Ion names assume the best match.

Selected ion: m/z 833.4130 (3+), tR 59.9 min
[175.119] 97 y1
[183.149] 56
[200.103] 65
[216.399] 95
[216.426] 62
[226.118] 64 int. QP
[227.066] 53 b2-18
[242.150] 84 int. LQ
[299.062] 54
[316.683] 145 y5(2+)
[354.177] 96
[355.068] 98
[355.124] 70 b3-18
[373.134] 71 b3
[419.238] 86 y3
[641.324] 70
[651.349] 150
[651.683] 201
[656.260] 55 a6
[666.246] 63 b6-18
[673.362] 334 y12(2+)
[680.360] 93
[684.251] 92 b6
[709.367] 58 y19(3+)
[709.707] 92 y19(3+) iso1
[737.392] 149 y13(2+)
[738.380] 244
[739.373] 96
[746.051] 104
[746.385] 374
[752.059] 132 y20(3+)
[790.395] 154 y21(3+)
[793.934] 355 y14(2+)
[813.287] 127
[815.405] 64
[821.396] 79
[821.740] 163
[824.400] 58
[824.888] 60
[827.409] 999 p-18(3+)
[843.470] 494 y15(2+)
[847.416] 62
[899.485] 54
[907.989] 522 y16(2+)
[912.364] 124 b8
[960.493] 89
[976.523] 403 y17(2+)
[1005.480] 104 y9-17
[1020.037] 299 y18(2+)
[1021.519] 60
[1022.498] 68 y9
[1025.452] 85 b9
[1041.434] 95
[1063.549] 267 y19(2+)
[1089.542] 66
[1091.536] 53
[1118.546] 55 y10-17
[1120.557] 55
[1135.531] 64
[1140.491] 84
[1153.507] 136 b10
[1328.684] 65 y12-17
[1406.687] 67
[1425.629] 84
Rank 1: EDQSSHEVLQPLLSSSEGRPFR
How sure: high
Mods: none
Elemental formula: C106H168N32O38
Error: -1.0 ppm
Explained intensity: 64%
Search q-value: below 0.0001
Protein match: HECT domain E3 ubiquitin protein ligase 4 (Hectd4, E9Q2E4)
Species: Mus musculus
Observed mass: 2497.217 Da
Order not shown by the fragments: P11-L13, S14-E17, G18-R19, P20-F21

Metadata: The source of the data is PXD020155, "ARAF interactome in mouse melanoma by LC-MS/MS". organism=Mus musculus. Experimental condition: strain: NRAS-mutated mouse melanoma cells; material: cultured melanoma cells; medium: HAM F-12 with 10% fetal bovine serum; extract: anti-ARAF immunoprecipitation, on-bead tryptic digest. The digestion used trypsin. The instrument in this experiment was Q Exactive HF-X; ions were fragmented by HCD.